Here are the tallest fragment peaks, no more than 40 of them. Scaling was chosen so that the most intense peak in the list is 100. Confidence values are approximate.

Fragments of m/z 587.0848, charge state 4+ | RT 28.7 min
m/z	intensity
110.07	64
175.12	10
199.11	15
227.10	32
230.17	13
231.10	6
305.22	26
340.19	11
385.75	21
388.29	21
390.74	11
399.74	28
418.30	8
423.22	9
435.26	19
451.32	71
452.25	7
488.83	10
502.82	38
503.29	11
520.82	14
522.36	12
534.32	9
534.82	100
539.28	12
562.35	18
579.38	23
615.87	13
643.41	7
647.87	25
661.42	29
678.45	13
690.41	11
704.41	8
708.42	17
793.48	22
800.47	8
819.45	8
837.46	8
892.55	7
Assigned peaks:
mz,ion
451.32,y1
579.38,y2
708.42,y3
837.46,y4
452.25,b1
539.28,b2
534.82,b4++
647.87,b6++
704.41,b7++
819.45,b9++
562.35,y2-NH3
690.41,y3-H2O
340.19,int(PEL)
305.22,intact tag
Candidate sequences:
#1 [+304.2071]-M[+15.9949]SPK[+304.2071]PELTEEQK[+304.2071]: 0.99
PTMs: a TMTpro tag on the N-terminus, oxidation on M1, a TMTpro tag on K4 and a TMTpro tag on K12 | Theoretical neutral mass: 2344.3130 Da | Intensity explained: 43% | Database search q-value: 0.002 | Protein match: Centrin-2 (CETN2, P41208) | Neutral mass: 2344.310 Da | Residues the ladder does not order: P3-K4, P5-E6

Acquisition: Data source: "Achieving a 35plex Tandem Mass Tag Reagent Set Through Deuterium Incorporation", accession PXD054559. This one is from Homo sapiens. Sample details: material: cells. Proteins were subjected to digestion with trypsin. Fragmentation type: HCD.